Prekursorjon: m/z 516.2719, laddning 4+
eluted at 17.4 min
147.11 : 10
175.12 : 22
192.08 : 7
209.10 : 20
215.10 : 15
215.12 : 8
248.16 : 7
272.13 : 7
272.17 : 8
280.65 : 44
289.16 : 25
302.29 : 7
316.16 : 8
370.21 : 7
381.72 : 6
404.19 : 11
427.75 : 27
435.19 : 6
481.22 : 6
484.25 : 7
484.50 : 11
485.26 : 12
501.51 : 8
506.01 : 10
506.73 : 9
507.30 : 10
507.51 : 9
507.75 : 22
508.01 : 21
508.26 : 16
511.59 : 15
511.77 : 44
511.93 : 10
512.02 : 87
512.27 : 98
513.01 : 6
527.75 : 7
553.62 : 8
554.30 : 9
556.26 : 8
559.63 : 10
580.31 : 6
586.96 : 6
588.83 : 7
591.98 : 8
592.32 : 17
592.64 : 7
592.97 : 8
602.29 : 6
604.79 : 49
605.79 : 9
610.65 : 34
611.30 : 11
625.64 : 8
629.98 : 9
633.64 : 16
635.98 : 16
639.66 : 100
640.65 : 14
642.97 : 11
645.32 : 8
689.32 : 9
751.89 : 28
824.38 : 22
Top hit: KSASRPARPGPAPGGDRDGGR (confident, 99%)
Formula: C83H140N34O28; Error: +0.4 ppm; Explained intensity: 50%; Bonds covered: 11 of 20; Species: Ectocarpus siliculosus; Precursor neutral mass: 2061.058 Da; Order not fixed by the main ion series: S2-A3, S4-R5, P6-R8, P11-A12, P13-D16
Annotated peaks:
147.11 : 10 <unknown>
175.12 : 22 <y1+>
192.08 : 7 <unknown>
209.10 : 20 <unknown>
215.10 : 15 <unknown>
215.12 : 8 <unknown>
248.16 : 7 <unknown>
272.13 : 7 <y3-NH3+>
272.17 : 8 <unknown>
280.65 : 44 <y5++>
289.16 : 25 <y3+>
302.29 : 7 <unknown>
316.16 : 8 <unknown>
370.21 : 7 <unknown>
381.72 : 6 <unknown>
404.19 : 11 <y4+>
427.75 : 27 <b8++>
435.19 : 6 <y9-NH3++>
481.22 : 6 <unknown>
484.25 : 7 <y20++++>
484.50 : 11 <y20++++ isotope>
485.26 : 12 <unknown>
501.51 : 8 <unknown>
506.01 : 10 <unknown>
506.73 : 9 <unknown>
507.30 : 10 <unknown>
507.51 : 9 <unknown>
507.75 : 22 <unknown>
508.01 : 21 <unknown>
508.26 : 16 <unknown>
511.59 : 15 <y16+++>
511.77 : 44 <p-H2O++++>
511.93 : 10 <unknown>
512.02 : 87 <p-NH3++++>
512.27 : 98 <p-NH3++++ isotope>
513.01 : 6 <unknown>
527.75 : 7 <y11++>
553.62 : 8 <b17+++>
554.30 : 9 <unknown>
556.26 : 8 <y12++>
559.63 : 10 <unknown>
580.31 : 6 <b12-NH3++>
586.96 : 6 <unknown>
588.83 : 7 <b12++>
591.98 : 8 <b18+++>
592.32 : 17 <unknown>
592.64 : 7 <y18+++>
592.97 : 8 <unknown>
602.29 : 6 <unknown>
604.79 : 49 <y13++>
605.79 : 9 <unknown>
610.65 : 34 <unknown>
611.30 : 11 <unknown>
625.64 : 8 <unknown>
629.98 : 9 <b20+++>
633.64 : 16 <unknown>
635.98 : 16 <unknown>
639.66 : 100 <unknown>
640.65 : 14 <unknown>
642.97 : 11 <unknown>
645.32 : 8 <y20+++>
689.32 : 9 <unknown>
751.89 : 28 <b16++>
824.38 : 22 <unknown>

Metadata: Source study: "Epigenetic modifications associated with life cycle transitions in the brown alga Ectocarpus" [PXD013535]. Sample: Ectocarpus siliculosus. Sample details: strain: Ec32; material: histones from isolated nuclei; extract: acid-extracted histones, SDS-PAGE gel band, protease digest. The proteins underwent trypsin digestion. How were the spectra acquired? On Q Exactive HF-X, using HCD.